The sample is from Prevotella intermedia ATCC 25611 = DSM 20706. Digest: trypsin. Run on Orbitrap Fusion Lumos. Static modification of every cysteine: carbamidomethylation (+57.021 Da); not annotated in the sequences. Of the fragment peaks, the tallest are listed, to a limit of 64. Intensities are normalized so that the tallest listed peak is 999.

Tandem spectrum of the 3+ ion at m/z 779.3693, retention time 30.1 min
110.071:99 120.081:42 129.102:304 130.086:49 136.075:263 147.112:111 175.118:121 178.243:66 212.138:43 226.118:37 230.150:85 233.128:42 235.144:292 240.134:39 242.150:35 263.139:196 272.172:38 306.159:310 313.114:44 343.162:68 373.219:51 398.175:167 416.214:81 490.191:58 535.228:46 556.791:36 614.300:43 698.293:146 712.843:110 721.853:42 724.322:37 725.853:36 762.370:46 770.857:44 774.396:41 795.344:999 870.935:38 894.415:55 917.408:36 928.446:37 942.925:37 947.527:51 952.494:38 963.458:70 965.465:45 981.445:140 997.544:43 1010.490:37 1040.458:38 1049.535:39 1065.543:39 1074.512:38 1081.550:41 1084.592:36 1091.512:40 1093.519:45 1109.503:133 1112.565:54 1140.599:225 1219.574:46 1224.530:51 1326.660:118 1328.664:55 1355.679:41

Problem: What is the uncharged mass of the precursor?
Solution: Mass (neutral) 2335.086 Da, computed as (m/z − 1.00728) × 3.

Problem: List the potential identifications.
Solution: YVLQHKEVDN[Deamidated]GASVPYNDMR
Chance of being right: 99%

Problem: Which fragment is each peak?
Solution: [(110.071, "imm H"), (136.075, "imm Y"), (175.118, "y1"), (235.144, "a2"), (242.150, "LQ internal"), (263.139, "b2"), (306.159, "y2"), (398.175, "y6(2+)"), (490.191, "PYND internal"), (535.228, "y4"), (556.791, "b9(2+)"), (614.300, "b10(2+)"), (698.293, "y5"), (712.843, "b13-H2O(2+)"), (721.853, "b13(2+)"), (762.370, "b14-H2O(2+)"), (795.344, "y6"), (894.415, "y7"), (981.445, "y8"), (997.544, "b8"), (1109.503, "y10"), (1112.565, "b9"), (1224.530, "y11")]

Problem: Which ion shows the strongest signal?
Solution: That's y6 at m/z 795.344, in other words the last 6 residues (PYNDMR), charge 1+.

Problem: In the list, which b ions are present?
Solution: b2, b8, b9, b10 and b13.

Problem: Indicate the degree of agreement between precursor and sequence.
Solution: The calculated m/z comes out at 779.3707, for an error of -1.8 ppm.

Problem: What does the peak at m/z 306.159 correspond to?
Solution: It is y2 at m/z 306.159: the last 2 residues (MR), charge 1+.